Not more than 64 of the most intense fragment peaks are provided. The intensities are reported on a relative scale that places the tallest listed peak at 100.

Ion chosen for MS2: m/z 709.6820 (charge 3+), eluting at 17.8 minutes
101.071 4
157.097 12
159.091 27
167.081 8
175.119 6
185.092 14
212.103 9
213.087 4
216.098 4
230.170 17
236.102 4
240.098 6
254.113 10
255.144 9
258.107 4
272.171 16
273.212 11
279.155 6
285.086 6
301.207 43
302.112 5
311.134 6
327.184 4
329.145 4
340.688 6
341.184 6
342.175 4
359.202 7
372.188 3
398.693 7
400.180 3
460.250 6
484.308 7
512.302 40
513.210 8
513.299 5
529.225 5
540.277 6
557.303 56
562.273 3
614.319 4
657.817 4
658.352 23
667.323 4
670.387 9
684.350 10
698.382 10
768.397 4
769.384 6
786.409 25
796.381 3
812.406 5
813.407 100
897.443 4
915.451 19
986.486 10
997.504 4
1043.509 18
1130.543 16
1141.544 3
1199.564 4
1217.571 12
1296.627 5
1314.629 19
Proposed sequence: [+229.1629]-APNWDPSSGAEQTPTSPR - 0.99
Elemental formula: C88[13C]4H140N25[15N]O32; Error: +0.5 ppm; Backbone bonds with an ion: 16 of 17; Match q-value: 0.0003; Protein match: Bridging integrator 2 (BIN2, A0A8V1A1Z3); Protein positions: 481-498; Taxon: Gallus gallus; Precursor neutral mass: 2126.024 Da
Fragment ions:
  101.071 imm. Q
  157.097 int PS-CO
  159.091 imm. W
  167.081 int PS-H2O
  175.119 y1
  185.092 int PS
  212.103 int PN
  213.087 int DP
  216.098 int SGA
  230.170 intact tag
  240.098 int EQ-H2O
  255.144 y2-NH3
  258.107 int EQ
  272.171 y2
  273.212 a1
  279.155 y5 2+
  301.207 b1
  302.112 int WD
  311.134 int AEQ-H2O
  329.145 int AEQ
  342.175 y3-NH3
  359.202 y3
  400.180 int PSSGA
  460.250 y4
  484.308 a3
  512.302 b3
  513.210 int PNWD
  529.225 int PSSGAE
  540.277 y5-NH3
  557.303 y5
  657.817 y13 2+
  658.352 y6
  670.387 a4
  698.382 b4
  768.397 y7-H2O
  769.384 y7-NH3
  786.409 y7
  796.381 b5-NH3
  813.407 b5
  897.443 y8-H2O
  915.451 y8
  986.486 y9
  1043.509 y10
  1130.543 y11
  1141.544 b9
  1199.564 y12-H2O
  1217.571 y12
  1314.629 y13

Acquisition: Organism: Gallus gallus. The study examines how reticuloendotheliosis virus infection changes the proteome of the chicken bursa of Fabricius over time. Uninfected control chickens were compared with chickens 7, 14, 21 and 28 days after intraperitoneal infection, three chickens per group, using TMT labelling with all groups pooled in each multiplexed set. Sample details: strain: specific-pathogen-free chicken; material: bursa of Fabricius; fraction: 8. Proteins were cut into peptides with trypsin. MS2 spectra: HCD, acquired on Q Exactive Plus.